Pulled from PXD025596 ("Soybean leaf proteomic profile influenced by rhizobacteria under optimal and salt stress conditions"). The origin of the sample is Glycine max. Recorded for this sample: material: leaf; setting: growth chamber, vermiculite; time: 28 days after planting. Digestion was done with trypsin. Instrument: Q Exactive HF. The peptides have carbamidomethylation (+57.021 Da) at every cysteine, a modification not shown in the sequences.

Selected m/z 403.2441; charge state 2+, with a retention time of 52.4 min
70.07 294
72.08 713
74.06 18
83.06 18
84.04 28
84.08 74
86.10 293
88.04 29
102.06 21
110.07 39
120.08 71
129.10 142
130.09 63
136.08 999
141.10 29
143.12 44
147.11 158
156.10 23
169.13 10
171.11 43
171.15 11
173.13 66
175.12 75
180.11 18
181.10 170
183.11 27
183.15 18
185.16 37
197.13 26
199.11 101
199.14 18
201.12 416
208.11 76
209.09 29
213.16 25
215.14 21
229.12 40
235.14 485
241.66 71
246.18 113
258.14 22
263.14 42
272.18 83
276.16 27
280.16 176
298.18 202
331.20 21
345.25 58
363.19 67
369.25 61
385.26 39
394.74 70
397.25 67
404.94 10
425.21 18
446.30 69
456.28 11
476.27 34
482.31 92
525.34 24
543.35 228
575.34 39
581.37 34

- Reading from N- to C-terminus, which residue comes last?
  Residue: lysine (K).

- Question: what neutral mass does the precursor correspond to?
  The neutral mass is 804.474 Da, from (m/z − 1.00728) × 2.

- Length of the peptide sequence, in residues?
  Number of residues: 7.

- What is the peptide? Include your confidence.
  * VYPTVVK [95%]

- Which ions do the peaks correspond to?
  147.11 y1 +K, 246.18 y2 +V, 345.25 y3 +V, 446.30 y4 +T, 543.35 y5 +P, 272.18 y5^2+, 263.14 b2 +VY, 129.10 y1-H2O, 130.09 y1-NH3, 215.14 y4-NH3^2+, 525.34 y5-H2O, 235.14 a2, 171.11 PT-CO internal, 171.15 VV-CO internal, 173.13 TV-CO internal, 181.10 PT-H2O internal, 183.11 TV-H2O internal, 199.11 PT internal, 199.14 VV internal, 201.12 TV internal, 280.16 PTV-H2O internal, 298.18 PTV internal, 397.25 PTVV internal, 70.07 Imm-P, 72.08 Imm-V, 74.06 Imm-T, 84.08 Imm-K-NH3, 136.08 Imm-Y

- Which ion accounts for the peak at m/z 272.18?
  You are looking at y5^2+ at m/z 272.18, which corresponds to the last 5 residues (PTVVK), charge 2+.